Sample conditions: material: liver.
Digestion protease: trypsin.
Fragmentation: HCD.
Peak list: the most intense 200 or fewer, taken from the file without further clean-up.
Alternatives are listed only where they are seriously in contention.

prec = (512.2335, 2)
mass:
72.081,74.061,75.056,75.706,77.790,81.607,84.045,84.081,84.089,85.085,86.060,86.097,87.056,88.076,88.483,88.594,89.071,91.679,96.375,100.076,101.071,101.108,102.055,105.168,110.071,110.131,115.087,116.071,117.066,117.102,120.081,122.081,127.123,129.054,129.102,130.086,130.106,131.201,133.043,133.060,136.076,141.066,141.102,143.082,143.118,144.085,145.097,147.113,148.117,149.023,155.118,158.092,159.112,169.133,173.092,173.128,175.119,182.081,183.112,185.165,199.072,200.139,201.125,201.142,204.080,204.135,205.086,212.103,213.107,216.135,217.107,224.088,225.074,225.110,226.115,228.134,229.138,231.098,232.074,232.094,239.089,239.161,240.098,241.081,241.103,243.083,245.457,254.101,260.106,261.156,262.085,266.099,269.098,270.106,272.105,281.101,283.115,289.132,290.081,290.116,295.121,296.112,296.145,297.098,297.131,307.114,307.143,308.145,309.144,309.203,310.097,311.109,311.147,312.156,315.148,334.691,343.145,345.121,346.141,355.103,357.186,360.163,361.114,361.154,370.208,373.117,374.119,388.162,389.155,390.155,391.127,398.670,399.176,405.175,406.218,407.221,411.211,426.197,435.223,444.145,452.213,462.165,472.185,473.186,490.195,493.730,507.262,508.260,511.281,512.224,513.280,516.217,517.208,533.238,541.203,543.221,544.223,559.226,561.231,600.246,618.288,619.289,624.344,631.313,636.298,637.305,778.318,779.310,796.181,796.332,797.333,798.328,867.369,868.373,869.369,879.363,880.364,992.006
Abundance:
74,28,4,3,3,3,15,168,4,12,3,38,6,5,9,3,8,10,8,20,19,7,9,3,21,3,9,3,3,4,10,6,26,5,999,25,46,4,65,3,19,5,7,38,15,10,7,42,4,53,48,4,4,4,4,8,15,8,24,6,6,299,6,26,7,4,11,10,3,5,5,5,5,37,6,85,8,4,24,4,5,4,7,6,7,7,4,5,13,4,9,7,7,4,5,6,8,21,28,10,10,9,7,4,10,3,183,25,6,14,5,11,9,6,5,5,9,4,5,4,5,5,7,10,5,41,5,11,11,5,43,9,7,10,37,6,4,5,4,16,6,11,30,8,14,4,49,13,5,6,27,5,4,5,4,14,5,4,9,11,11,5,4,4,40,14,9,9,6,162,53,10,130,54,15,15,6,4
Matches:
* [Carbamidomethyl]-VAC[Carbamidomethyl]ETVC[Carbamidomethyl]K | 0.85
* none of these | 0.15
Mods: carbamidomethylation on the N-terminus, carbamidomethylation on C3 and carbamidomethylation on C7
Chemical formula: C40H70N12O15S2
Mass error: -0.1 ppm
Explained intensity: 73%
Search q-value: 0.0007
Order taken from the database: T5-V6
Ions assigned: imm(V) at 72.081 | imm(T) at 74.061 | imm(E-H2O) at 84.045 | imm(K-NH3) at 84.081 | imm(K-NH3)+i at 85.085 | imm(K) at 101.108 | imm(E) at 102.055 | a1 at 129.102 | y1-NH3 at 130.086 | a1+i at 130.106 | imm(C(cam)) at 133.043 | y1 at 147.113 | y1+i at 148.117 | int TV-CO at 173.128 | int TV-H2O at 183.112 | a2 at 200.139 | int TV at 201.125 | a2+i at 201.142 | int AC[Carbamidomethyl]-CO at 204.080 | b2 at 228.134 | b2+i at 229.138 | int ET at 231.098 | int AC[Carbamidomethyl] at 232.074 | int VC[Carbamidomethyl] at 260.106 | int C[Carbamidomethyl]E-CO at 262.085 | y2-H2O at 289.132 | int C[Carbamidomethyl]E at 290.081 | y2-NH3 at 290.116 | y2 at 307.143 | y2+i at 308.145 | int TVC[Carbamidomethyl]-H2O at 343.145 | int TVC[Carbamidomethyl] at 361.154 | int C[Carbamidomethyl]ET-H2O at 373.117 | int C[Carbamidomethyl]ET-H2O+i at 374.119 | b3 at 388.162 | int C[Carbamidomethyl]ET at 391.127 | y6^2 at 398.670 | y6^2+i at 399.176 | int AC[Carbamidomethyl]ET at 462.165 | int C[Carbamidomethyl]ETV at 490.195 | y4 at 507.262 | b4 at 517.208 | b5-H2O at 600.246 | y5-H2O at 618.288 | y5-H2O+i at 619.289 | y5 at 636.298 | y5+i at 637.305 | y6-H2O at 778.318 | y6-NH3 at 779.310 | y6 at 796.332 | y6+i at 797.333 | y7 at 867.369 | y7+i at 868.373 | y7+2i at 869.369